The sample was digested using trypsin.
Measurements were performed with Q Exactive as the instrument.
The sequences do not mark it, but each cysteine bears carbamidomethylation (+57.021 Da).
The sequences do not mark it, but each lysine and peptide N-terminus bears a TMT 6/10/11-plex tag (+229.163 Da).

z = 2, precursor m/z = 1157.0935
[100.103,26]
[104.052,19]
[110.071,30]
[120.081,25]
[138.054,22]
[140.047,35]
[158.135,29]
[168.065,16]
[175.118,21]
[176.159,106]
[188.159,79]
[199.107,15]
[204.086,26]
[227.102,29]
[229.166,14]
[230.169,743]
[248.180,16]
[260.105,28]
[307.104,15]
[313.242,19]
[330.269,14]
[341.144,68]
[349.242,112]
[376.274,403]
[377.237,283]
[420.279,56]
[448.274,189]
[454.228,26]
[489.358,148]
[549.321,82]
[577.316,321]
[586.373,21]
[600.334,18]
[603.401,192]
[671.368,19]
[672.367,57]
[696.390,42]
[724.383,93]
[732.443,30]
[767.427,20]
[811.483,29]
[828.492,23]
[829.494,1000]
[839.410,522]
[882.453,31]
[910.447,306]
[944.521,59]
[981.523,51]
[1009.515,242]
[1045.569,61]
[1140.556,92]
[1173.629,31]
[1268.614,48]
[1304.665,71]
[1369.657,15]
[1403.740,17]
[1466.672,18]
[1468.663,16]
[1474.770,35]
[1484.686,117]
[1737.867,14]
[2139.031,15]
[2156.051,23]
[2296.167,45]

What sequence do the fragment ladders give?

The neutral mass of the precursor (m/z 1157.0935, 2+) is 2312.172 Da.

Start at 19.018 (water plus a proton) and follow the y series from the C-terminus:
y1 376.274: +357.256 = K(+229.16)
y2 489.358: +113.084 = L/I
y3 603.401: +114.043 = N
y4 732.443: +129.042 = E
y5 829.494: +97.051 = P
y6 944.521: +115.027 = D
y7 1045.569: +101.048 = T
y8 1173.629: +128.060 = Q
y9 1304.665: +131.036 = M
y10 1403.740: +99.075 = V
y11 1474.770: +71.030 = A
Subtracting the last y ion from MH+: 838.41 = an unassigned stretch

b series, read from the N-terminus, starting from a proton (1.007):
b1 377.237: +376.230 = F with the terminal +229.16
b2 448.274: +71.037 = A
b3 577.316: +129.042 = E
b4 724.383: +147.067 = F
b5 839.410: +115.027 = D
b6 910.447: +71.037 = A
b7 1009.515: +99.068 = V
b8 1140.556: +131.041 = M
b9 1268.614: +128.058 = Q
b10 1369.657: +101.043 = T
b11 1484.686: +115.029 = D

Matched peptide: FAEFDAVMQTDPENLK. Calculated mass: 2312.176 Da. The mass differences alone cannot distinguish L from I.

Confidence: almost certain
Labelled peaks: {"829.494": "y5", "230.169": "intact tag", "839.410": "b5", "376.274": "y1", "577.316": "b3", "910.447": "b6", "377.237": "b1", "1009.515": "b7", "603.401": "y3", "448.274": "b2", "489.358": "y2", "1484.686": "b11", "349.242": "a1", "724.383": "b4", "1140.556": "b8", "549.321": "a3", "1304.665": "y9", "341.144": "internal-PEN", "1045.569": "y7", "944.521": "y6", "420.279": "a2", "981.523": "a7", "1268.614": "b9", "696.390": "a4", "1474.770": "y11", "1173.629": "y8", "882.453": "a6", "732.443": "y4", "811.483": "y5-H2O", "227.102": "internal-PE", "260.105": "internal-MQ", "454.228": "internal-PENL", "120.081": "F immonium", "586.373": "y3-NH3", "104.052": "M immonium", "1466.672": "b11-H2O", "1403.740": "y10", "1369.657": "b10", "199.107": "internal-PE-CO"}